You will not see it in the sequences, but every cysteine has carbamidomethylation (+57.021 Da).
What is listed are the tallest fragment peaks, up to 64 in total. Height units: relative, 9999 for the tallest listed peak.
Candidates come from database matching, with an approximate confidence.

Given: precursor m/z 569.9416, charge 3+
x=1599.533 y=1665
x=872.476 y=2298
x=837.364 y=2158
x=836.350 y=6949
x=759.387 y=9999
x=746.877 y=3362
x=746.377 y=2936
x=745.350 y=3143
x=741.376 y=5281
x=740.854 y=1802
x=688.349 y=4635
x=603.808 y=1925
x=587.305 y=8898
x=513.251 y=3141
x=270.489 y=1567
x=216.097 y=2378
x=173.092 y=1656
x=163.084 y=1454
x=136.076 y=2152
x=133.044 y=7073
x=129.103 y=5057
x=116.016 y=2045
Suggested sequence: KEETSTCIATPDVEK
Estimated confidence: 0.90
PTMs: only the fixed ones | Theoretical neutral mass: 1706.8033 Da | Mass error: -0.2 ppm | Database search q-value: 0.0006 | Protein: PHD finger protein 20-like protein 1 (PHF20L1, A8MW92) | Location: 215-229 | Precursor neutral mass: 1706.803 Da | Order not fixed by the main ion series: K1-C7, P11-K15
Matched peaks: [(587.305, "y5"), (688.349, "y6"), (759.387, "y7"), (872.476, "y8"), (836.350, "b7"), (129.103, "y1-H2O"), (741.376, "y7-H2O"), (173.092, "internal AT"), (133.044, "imm. C(cam)")]

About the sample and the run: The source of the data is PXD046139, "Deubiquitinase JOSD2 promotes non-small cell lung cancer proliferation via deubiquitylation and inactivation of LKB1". The sample is from Homo sapiens. Experimental condition: material: cell lysate affinity pull-down. Protease for the digest: trypsin. These are HCD spectra acquired on Q Exactive Plus.